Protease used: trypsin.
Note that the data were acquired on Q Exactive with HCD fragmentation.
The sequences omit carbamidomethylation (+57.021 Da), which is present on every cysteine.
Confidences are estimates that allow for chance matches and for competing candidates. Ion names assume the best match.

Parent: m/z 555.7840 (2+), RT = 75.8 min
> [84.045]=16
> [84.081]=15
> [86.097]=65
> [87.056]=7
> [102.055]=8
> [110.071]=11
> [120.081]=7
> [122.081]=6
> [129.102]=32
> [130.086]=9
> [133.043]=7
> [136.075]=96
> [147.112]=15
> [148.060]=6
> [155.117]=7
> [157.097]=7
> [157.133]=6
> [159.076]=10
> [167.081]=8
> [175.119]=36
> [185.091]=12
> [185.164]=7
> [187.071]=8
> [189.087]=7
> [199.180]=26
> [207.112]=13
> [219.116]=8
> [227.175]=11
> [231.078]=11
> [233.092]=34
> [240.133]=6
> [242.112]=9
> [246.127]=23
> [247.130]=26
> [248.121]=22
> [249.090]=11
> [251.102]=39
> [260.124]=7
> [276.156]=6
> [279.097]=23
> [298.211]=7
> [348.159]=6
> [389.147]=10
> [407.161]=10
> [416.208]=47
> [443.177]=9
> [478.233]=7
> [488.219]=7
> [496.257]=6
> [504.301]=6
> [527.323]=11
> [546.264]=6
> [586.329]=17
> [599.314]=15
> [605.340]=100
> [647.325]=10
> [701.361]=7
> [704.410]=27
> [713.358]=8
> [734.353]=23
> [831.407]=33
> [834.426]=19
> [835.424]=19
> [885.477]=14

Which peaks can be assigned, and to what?
175.12 (y1); 605.34 (y5); 704.41 (y6); 159.08 (b2); 260.12 (b3); 407.16 (b4); 496.26 (y9-H2O 2+); 242.11 (b3-H2O); 389.15 (b4-H2O); 488.22 (b5-H2O); 348.16 (int(TM(ox)V)); 136.08 (imm Y)

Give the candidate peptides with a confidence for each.
TGTM(ox)VPYAVR, high, 99%

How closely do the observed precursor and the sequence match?
The calculated value is m/z 555.7842, and the resulting error is -0.4 ppm.

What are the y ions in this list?
y1, y5 and y6.

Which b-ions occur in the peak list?
b2, b3 and b4.

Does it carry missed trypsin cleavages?
Missed cleavages: none.